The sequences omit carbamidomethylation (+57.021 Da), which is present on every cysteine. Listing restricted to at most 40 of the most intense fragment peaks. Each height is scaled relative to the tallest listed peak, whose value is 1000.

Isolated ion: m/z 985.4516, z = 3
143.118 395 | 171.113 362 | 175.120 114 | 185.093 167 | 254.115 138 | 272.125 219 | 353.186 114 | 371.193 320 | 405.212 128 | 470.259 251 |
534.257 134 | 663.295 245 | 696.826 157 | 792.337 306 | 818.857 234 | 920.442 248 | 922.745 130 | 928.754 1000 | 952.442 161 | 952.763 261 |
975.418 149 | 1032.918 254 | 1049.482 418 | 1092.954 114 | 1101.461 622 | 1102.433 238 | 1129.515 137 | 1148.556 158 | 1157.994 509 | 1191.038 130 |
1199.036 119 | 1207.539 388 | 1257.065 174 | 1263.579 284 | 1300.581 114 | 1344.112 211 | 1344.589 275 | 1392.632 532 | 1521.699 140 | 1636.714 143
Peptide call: VAPSSVVLHDEGQNEEDVEKEEETER
Match probability: 0.99
Elemental formula: C121H192N34O52
Calculated mass: 2953.3425 Da
Precursor mass error: -3.2 ppm
Intensity explained: 81%
Bonds covered: 20 of 25
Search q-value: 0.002
Source protein: Exosome complex exonuclease RRP44 (DIS3, Q9Y2L1)
Location: 303-328
Species: Homo sapiens
Observed mass: 2953.333 Da
Cleavage: one end was not made by the enzyme
Order not fixed by the main ion series: E11-E15, T24-E25
Explained peaks: 928.754 is y24^3+, 1101.461 is y18^2+, 1392.632 is y11, 1157.994 is y19^2+, 1049.482 is y8, 143.118 is a2, 1207.539 is y20^2+, 171.113 is b2, 371.193 is internal PSSV, 792.337 is y6, 1263.579 is y10, 1032.918 is y17^2+, 470.259 is internal PSSVV, 920.442 is y7, 663.295 is y5, 272.125 is internal PSS, 1344.112 is y23^2+, 1257.065 is y21^2+, 185.093 is internal PS, 952.442 is y25^3+, 1148.556 is y9, 975.418 is y16^2+, 254.115 is internal PSS-18, 534.257 is y4, 405.212 is y3, 1199.036 is y20-17^2+, 175.120 is y1, 1092.954 is y18-17^2+, 1300.581 is y22^2+

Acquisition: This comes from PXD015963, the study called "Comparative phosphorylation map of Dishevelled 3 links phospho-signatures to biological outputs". This one is from Homo sapiens. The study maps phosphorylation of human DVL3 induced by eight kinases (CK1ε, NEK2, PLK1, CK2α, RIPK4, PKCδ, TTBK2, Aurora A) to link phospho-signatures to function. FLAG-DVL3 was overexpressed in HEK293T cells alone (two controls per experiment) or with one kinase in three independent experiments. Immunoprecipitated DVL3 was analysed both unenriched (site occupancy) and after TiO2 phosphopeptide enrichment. Experimental condition: strain: HEK293T; material: cells, anti-FLAG immunoprecipitate (DVL3 gel band); genotype: FLAG-DVL3 overexpression; treatment: PLK1 co-expression; extract: TiO2 phosphopeptide enrichment. Proteolytic enzyme: trypsin. Mass spectrometer LTQ Orbitrap Elite, fragmentation HCD.